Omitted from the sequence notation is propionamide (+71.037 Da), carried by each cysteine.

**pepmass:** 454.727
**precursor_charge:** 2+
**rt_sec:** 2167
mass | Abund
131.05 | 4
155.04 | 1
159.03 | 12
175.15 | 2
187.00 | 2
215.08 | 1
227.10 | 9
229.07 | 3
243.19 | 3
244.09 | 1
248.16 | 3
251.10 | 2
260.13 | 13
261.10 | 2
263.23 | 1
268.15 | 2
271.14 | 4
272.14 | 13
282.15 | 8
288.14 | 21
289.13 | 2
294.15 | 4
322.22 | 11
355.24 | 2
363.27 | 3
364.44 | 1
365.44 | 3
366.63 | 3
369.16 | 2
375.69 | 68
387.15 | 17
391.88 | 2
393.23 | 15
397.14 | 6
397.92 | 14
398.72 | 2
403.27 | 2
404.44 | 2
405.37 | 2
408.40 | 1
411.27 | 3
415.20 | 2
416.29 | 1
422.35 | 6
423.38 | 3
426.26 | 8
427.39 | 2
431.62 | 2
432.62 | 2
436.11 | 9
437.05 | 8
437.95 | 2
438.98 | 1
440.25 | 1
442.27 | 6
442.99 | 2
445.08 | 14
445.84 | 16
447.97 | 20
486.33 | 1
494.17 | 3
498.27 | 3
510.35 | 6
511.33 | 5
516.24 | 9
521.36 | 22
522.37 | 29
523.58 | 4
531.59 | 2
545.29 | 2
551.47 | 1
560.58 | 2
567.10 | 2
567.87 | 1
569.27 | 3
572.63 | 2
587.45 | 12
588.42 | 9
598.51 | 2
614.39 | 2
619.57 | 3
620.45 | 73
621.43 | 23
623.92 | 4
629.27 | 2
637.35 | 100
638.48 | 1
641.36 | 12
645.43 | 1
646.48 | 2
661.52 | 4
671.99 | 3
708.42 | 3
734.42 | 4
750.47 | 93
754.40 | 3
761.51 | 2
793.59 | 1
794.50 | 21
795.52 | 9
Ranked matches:
#1 SAIDEAFR, confident
Modified residues: none
Molecular formula: C39H61N11O14
Calculated monoisotopic mass: 907.4399 Da
Matched intensity: 48%
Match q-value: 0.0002
Precursor neutral mass: 907.439 Da
Peak identities:
* 131.05 = a2
* 159.03 = b2
* 175.15 = y1
* 272.14 = b3
* 322.22 = y2
* 375.69 = y6++
* 387.15 = b4
* 393.23 = y3
* 445.84 = parent-H2O++
* 498.27 = b5-H2O
* 516.24 = b5
* 522.37 = y4
* 569.27 = b6-H2O
* 587.45 = b6
* 637.35 = y5
* 638.48 = y5 13C
* 734.42 = b7
* 750.47 = y6

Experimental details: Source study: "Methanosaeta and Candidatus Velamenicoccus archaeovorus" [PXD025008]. Experimental condition: run type: fraction series; organism: Methanosaeta and Candidatus Velamenicoccus archaeovorus (enrichment culture); material: cells; medium: methanogenic medium with limonene as carbon source; extract: 10 000 S pellet (10kS cells); fraction: gel slice 04. Digest: trypsin. The measurements used LTQ Orbitrap Velos as the mass spectrometer and CID for fragmentation. Expect fragment mass errors of up to 0.5 m/z.